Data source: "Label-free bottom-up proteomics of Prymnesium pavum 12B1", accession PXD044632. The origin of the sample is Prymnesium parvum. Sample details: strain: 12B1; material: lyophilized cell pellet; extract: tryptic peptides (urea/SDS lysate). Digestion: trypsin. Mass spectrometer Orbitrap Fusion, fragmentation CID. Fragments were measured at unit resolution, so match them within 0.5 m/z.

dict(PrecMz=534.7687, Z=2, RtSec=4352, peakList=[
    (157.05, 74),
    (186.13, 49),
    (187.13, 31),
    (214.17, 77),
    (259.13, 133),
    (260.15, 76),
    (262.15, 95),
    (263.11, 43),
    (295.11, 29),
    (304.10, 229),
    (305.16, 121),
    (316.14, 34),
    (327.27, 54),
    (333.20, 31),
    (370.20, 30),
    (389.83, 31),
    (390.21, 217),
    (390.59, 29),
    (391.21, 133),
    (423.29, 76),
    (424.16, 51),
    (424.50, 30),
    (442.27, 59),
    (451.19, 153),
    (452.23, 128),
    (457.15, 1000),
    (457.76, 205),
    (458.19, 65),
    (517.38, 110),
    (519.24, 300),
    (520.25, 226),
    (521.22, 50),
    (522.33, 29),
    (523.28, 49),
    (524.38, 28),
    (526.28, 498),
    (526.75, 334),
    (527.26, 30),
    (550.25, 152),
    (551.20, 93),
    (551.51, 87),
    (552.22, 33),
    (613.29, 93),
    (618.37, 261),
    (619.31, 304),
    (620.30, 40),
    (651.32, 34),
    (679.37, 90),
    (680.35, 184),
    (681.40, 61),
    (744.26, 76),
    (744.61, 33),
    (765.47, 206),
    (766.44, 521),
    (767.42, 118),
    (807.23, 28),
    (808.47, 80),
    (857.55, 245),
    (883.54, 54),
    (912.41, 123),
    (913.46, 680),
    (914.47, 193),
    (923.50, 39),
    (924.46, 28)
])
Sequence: GVFFVEGADK
Confidence in the match: very strong
Not ruled out: none close
Calculated mass: 1067.5288 Da
Intensity explained: 39%
Backbone bonds with an ion: 7 of 9
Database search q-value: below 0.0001
Precursor neutral mass: 1067.523 Da
Peaks accounted for: {"262.15": "y2+", "333.20": "y3+", "390.21": "y4+", "519.24": "y5+", "618.37": "y6+", "765.47": "y7+", "912.41": "y8+", "457.15": "y8++", "157.05": "b2+", "304.10": "b3+", "451.19": "b4+", "550.25": "b5+", "679.37": "b6+", "316.14": "y3-NH3+", "423.29": "a4+", "651.32": "a6+", "526.75": "precursor-NH3++"}